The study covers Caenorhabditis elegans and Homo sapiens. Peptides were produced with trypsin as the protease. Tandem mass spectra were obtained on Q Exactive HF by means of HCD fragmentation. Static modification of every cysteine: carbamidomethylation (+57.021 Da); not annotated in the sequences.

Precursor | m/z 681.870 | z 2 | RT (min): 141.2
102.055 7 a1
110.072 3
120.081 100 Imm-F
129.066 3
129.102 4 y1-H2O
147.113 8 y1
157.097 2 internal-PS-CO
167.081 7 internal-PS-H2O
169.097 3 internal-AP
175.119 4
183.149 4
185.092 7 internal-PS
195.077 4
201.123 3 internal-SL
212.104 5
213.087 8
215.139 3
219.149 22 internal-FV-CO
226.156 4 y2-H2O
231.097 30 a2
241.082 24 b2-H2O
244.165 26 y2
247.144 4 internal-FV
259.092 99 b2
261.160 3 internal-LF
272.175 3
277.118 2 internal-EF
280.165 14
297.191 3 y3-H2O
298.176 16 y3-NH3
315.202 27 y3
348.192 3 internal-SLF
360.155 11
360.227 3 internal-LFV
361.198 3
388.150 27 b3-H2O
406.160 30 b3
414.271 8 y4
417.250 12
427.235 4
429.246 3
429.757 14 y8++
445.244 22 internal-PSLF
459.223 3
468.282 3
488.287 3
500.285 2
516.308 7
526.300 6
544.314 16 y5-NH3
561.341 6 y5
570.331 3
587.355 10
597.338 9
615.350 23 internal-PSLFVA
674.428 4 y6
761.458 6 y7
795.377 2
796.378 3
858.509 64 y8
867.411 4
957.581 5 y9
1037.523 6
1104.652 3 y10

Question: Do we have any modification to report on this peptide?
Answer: No, nothing to report.

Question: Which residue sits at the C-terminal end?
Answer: K = lysine.

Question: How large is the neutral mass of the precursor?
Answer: 1361.725 Da, found by subtracting 1.00728 from the m/z and multiplying the difference by 2.

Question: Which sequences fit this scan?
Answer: EEFVPSLFVAPK
Match probability: 99%